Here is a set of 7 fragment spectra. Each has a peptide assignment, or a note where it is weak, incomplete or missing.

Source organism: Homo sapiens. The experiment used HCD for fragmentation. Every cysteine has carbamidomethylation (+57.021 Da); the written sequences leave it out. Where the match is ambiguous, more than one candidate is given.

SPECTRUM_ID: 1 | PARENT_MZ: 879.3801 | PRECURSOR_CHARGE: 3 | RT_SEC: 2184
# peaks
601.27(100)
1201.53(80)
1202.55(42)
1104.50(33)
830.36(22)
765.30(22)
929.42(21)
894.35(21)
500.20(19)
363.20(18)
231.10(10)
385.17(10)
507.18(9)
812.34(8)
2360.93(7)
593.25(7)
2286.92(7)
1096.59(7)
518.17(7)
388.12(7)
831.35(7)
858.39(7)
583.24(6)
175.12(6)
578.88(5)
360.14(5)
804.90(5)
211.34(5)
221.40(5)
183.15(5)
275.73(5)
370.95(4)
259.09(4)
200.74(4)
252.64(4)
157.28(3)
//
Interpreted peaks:
175.12: y1 +R
363.20: y3 +TS
593.25: y5 +DD
765.30: y7 +GD
894.35: y8 +E
1104.50: y10 +PL
1201.53: y11 +P
601.27: y11++
385.17: b4
500.20: b5 +D
830.36: b9
929.42: b10 +V
583.24: b6-H2O
812.34: b9-H2O
231.10: internal-TE
259.09: internal-EE
360.14: internal-TEE
507.18: internal-TEEM(+15.99)
Best match: PTADDTSAAVTEEM(+15.99)PPLEGDDDTSR
Conf.: strong, 90%
Runners-up: none in contention
Formula: C105H166N28O49S; Cleavages seen: 11 of 24; Measured neutral mass: 2635.118 Da

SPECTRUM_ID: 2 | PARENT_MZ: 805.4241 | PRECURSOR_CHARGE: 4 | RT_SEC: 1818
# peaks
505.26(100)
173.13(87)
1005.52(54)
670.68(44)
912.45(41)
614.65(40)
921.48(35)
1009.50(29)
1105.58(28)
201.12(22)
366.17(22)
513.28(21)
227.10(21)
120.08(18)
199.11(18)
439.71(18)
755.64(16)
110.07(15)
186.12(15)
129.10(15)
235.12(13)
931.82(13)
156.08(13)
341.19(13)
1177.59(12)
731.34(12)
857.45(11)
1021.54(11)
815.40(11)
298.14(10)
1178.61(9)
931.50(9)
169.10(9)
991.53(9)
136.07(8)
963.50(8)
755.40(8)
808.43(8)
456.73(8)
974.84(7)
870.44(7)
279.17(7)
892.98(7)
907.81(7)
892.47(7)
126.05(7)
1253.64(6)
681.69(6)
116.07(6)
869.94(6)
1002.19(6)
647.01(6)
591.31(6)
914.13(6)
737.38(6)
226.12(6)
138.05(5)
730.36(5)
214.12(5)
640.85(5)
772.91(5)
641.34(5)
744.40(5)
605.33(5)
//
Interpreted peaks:
279.17: y2 +FL
513.28: y4 +PH
815.40: y8
912.45: y9 +P
456.73: y9++
1009.50: y10 +P
505.26: y10++
1177.59: y12 +PA
869.94: y18++
907.81: y28+++
201.12: b2 +SL
1021.54: b21++
1105.58: b23++ +PA
737.38: b23+++
173.13: a2
169.10: internal-AP
199.11: internal-PE-CO
226.12: internal-PQ
227.10: internal-PE
235.12: internal-PH
298.14: internal-PEA
110.07: imm(H)
120.08: imm(F)
870.44: y18++ isotope
Best match: SLPEAGPGRTLVSSKPQAHGAPAPPSGSAPHFL
Conf.: strong, 90%
Runners-up: none in contention
Formula: C143H224N42O43; Cleavages seen: 9 of 32; Measured neutral mass: 3217.667 Da

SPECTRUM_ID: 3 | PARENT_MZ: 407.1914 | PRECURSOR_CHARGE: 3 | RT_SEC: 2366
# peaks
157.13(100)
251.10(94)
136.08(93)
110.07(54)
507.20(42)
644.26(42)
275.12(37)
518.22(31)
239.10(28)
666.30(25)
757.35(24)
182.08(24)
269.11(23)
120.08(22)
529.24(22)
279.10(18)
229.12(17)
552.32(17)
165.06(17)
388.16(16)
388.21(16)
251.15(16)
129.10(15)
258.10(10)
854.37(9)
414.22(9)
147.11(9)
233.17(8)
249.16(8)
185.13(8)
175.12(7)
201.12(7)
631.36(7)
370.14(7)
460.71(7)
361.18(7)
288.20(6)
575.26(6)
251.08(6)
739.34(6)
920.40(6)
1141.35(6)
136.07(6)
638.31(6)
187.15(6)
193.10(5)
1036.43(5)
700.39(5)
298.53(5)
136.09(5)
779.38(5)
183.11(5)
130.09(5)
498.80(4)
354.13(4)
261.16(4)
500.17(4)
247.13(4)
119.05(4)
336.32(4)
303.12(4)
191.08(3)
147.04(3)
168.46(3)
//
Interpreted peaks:
182.08: y1 +Y
239.10: y2 +G
370.14: y3 +M
507.20: y4 +H
644.26: y5 +H
757.35: y6 +I
460.71: y7++ +Y
518.22: y8++ +D
185.13: b2 +AL
157.13: a2
201.12: internal-LD-CO
229.12: internal-LD
247.13: internal-HH-CO
251.10: internal-DY-CO
251.15: internal-IH
269.11: internal-HM
275.12: internal-HH
279.10: internal-DY
388.21: internal-IHH
414.22: internal-YIH
529.24: internal-DYIH
110.07: imm(H)
136.08: imm(Y)
Best match: ALDYIHHMGY
Conf.: very strong, 99%
Runners-up: none in contention
Formula: C56H78N14O15S; Cleavages seen: 8 of 9; Measured neutral mass: 1218.552 Da

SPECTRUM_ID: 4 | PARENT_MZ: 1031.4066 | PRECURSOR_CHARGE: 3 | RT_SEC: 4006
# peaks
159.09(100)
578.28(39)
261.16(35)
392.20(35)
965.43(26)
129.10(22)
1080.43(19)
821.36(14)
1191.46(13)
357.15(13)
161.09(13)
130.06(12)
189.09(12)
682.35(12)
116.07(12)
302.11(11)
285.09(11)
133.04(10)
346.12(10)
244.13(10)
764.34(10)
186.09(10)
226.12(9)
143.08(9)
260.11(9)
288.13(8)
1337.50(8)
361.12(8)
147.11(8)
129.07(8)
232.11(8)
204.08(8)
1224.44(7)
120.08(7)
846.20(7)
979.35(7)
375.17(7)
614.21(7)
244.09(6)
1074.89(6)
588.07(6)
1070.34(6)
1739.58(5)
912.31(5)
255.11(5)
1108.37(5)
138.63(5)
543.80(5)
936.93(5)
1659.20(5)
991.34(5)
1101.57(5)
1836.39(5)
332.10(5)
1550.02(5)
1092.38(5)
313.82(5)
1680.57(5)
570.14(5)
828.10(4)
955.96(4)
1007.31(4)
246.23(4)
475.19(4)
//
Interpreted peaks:
147.11: y1 +K
261.16: y2 +N
392.20: y3 +M
578.28: y4 +W
764.34: y5 +W
965.43: y8 +GSG
189.09: b2 +ST
375.17: b3 +W
129.10: y1-H2O
244.13: y2-NH3
357.15: b3-H2O
161.09: a2
244.09: internal-QD
288.13: internal-TW
302.11: internal-WD
361.12: internal-CAE
120.08: imm(F)
133.04: imm(C(cam))
159.09: imm(W)
Best match: STWDNDNDKFEGN(+0.98)CAEQDGSGWWMNK
Conf.: very weak, 30%
Runners-up: STWDNDN(+0.98)DKFEGNCAEQDGSGWWMNK - very weak, 20%; STWDN(+0.98)DNDKFEGNCAEQDGSGWWMNK - very weak, 20%; STWDNDNDKFEGNCAEQ(+0.98)DGSGWWMNK - very weak, 15%
Same sequence; the site is what is uncertain.
Measured neutral mass: 3091.198 Da

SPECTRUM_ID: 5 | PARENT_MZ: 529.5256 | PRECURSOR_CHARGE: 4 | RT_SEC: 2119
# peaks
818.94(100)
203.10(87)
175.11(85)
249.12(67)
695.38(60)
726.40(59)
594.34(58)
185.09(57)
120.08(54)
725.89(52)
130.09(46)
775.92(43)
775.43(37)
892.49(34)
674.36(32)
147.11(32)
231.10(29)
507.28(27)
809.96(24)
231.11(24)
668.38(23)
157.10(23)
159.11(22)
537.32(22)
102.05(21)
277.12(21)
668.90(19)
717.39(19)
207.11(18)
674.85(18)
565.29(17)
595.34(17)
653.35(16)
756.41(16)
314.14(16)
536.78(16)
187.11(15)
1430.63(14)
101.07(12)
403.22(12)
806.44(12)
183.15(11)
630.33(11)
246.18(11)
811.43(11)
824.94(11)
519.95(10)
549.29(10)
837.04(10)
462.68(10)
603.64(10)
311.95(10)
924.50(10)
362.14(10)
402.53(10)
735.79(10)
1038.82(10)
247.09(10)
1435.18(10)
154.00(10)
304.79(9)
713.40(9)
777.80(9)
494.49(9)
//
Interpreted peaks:
147.11: y1 +K
246.18: y2 +V
537.32: y5 +GPH
594.34: y6 +G
695.38: y7 +T
924.50: y9 +TQ
668.38: y13++
725.89: y14++ +D
775.43: y15++ +V
818.94: y16++ +S
892.49: y17++ +F
203.10: b2 +TT
130.09: y1-NH3
403.22: y8-H2O++
717.39: y14-NH3++
185.09: b2-H2O
314.14: b3-H2O
175.11: a2
231.10: internal-TE
249.12: internal-EF-CO
277.12: internal-EF
101.07: imm(Q)
102.05: imm(E)
120.08: imm(F)
726.40: y14++ isotope
Best match: TTEFSVDARALTQTGGPHVK
Conf.: very strong, 99%
Runners-up: none in contention
Formula: C91H147N27O31; Cleavages seen: 12 of 19; Measured neutral mass: 2114.073 Da

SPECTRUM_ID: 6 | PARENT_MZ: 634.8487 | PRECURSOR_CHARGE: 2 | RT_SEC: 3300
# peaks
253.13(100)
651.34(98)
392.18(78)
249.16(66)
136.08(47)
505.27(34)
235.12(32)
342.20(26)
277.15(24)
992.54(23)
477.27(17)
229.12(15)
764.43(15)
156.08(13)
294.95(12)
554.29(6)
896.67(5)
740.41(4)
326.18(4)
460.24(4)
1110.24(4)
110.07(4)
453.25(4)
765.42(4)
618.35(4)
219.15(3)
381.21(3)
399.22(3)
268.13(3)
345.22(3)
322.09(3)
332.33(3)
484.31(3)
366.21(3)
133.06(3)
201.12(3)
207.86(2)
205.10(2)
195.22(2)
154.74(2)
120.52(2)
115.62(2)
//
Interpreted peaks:
156.08: y1 +H
253.13: y2 +P
366.21: y3 +L
453.25: y4 +S
554.29: y5 +T
651.34: y6 +P
326.18: y6++
764.43: y7 +I
992.54: y9 +DL
277.15: b2 +YI
392.18: b3 +D
505.27: b4 +L
618.35: b5 +I
235.12: y2-H2O
249.16: a2
477.27: a4
201.12: internal-SL
229.12: internal-ID
342.20: internal-IDL
399.22: internal-IPTS
110.07: imm(H)
136.08: imm(Y)
Best match: YIDLIPTSLPH
Conf.: weak, 50%
Runners-up: YIDLLPTSLPH - weak, 50%
These differ only by I and L, which have the same mass.
Measured neutral mass: 1267.683 Da

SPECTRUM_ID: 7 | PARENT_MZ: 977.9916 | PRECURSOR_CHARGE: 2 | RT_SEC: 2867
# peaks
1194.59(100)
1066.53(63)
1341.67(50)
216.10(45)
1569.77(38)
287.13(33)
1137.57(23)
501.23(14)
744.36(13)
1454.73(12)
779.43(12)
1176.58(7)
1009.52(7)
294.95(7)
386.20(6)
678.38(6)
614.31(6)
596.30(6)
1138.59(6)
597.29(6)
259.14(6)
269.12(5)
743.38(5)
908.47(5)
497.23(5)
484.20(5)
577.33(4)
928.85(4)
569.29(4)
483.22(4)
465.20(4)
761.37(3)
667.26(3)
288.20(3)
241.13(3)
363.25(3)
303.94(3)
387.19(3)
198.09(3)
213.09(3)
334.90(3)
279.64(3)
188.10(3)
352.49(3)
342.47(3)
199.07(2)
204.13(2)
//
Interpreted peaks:
288.20: y2 +LR
577.33: y5 +STT
678.38: y6 +T
779.43: y7 +T
908.47: y8 +E
1009.52: y9 +T
1066.53: y10 +G
1137.57: y11 +A
569.29: y11++
1194.59: y12 +G
1341.67: y13 +F
1454.73: y14 +L
1569.77: y15 +D
216.10: b2 +NT
287.13: b3 +A
386.20: b4 +V
501.23: b5 +D
614.31: b6 +L
1176.58: y12-H2O
198.09: b2-H2O
199.07: b2-NH3
269.12: b3-H2O
483.22: b5-H2O
484.20: b5-NH3
596.30: b6-H2O
597.29: b6-NH3
744.36: b7-NH3
188.10: a2
259.14: a3
387.19: internal-TAVD
Best match: NTAVDLFGAGTETTSTTLR
Conf.: very strong, 99%
Runners-up: none in contention
Formula: C82H135N23O32; Cleavages seen: 14 of 18; Measured neutral mass: 1953.969 Da